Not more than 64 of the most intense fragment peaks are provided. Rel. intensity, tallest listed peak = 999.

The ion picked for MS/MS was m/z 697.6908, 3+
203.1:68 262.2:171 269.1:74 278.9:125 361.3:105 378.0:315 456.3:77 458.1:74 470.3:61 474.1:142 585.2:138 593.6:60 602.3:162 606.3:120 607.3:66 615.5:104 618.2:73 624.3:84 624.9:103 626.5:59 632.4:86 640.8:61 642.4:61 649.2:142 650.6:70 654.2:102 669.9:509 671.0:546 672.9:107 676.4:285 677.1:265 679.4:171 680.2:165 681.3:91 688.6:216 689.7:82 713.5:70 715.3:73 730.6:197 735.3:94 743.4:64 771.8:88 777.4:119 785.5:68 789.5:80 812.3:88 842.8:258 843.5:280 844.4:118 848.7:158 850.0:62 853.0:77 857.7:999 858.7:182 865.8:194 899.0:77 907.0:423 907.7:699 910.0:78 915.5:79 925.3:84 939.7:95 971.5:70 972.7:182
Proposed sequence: M(ox)MVGNNLKDTQLQQIVDK (60%); else MM(ox)VGNNLKDTQLQQIVDK (40%)
The doubt is over which residue is modified.
Protein: Calcineurin subunit B type 1 (PPP3R1, P63098) | Precursor neutral mass: 2090.051 Da
Annotated peaks (best match):
262.2	y_2
361.3	y_3
474.1	y_4
602.3	y_5
730.6	y_6
843.5	y_7
971.5	y_8
771.8	y_13++
857.7	y_15++
907.0	y_16++
972.7	y_17++
278.9	b_2
378.0	b_3
624.9	b_11++
865.8	b_15++
915.5	b_16++
456.3	y_4-H2O
585.2	y_5-NH3 or y_10-H2O++
844.4	y_7 isotope

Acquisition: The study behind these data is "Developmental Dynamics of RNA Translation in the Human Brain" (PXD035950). The sample was taken from Homo sapiens. Sample details: material: cerebral cortex; time: prenatal. Proteins were proteolysed with trypsin. Instrument = LTQ Orbitrap Velos; fragmentation = CID. MS2 resolution: low (0.5 m/z tolerance).